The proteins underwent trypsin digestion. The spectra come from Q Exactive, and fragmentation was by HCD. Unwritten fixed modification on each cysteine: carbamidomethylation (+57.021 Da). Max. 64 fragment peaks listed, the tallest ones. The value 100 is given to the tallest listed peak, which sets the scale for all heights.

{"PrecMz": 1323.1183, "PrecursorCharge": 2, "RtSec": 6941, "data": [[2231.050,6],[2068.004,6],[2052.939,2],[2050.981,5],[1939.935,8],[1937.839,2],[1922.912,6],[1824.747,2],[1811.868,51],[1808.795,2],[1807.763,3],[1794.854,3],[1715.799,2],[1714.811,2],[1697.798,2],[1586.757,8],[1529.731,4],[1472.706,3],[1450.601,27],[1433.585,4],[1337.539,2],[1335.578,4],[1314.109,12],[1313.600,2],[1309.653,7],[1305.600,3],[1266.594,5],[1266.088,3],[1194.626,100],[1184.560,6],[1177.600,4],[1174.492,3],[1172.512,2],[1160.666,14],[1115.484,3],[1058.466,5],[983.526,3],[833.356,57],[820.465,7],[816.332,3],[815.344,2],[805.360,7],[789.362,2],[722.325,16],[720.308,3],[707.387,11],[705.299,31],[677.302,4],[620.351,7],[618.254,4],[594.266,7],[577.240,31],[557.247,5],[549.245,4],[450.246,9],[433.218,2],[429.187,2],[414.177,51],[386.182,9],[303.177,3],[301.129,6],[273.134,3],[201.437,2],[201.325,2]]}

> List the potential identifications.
{"(carb)-AYHYQQPQGGYDPNYLSGIFQR": 0.90}

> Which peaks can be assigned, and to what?
303.177 y2; 450.246 y3; 620.351 y5; 707.387 y6; 820.465 y7; 983.526 y8; 1194.626 y10; 1309.653 y11; 1472.706 y12; 1529.731 y13; 1586.757 y14; 1714.811 y15; 1811.868 y16; 1939.935 y17; 2068.004 y18; 2231.050 y19; 1184.560 y20^2+; 1266.088 y21^2+; 433.218 y3-17; 1177.600 y10-17; 1697.798 y15-17; 1794.854 y16-17; 1922.912 y17-17; 1433.585 b12-18; 1314.109 precursor-18^2+; 273.134 int. YH-28; 301.129 int. YH; 429.187 int. HYQ; 557.247 int. HYQQ; 618.254 int. PQGGYD; 1266.594 y21^2+ M+1

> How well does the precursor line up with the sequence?
The theoretical value, m/z 1323.1120, yields a relative error of +4.7 ppm.

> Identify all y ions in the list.
y2, y3, y5, y6, y7, y8, y10, y11, y12, y13, y14, y15, y16, y17, y18, y19, y20 and y21.

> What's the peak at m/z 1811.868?
The m/z 1811.868 peak is y16, meaning the last 16 residues (PQGGYDPNYLSGIFQR), charge 1+.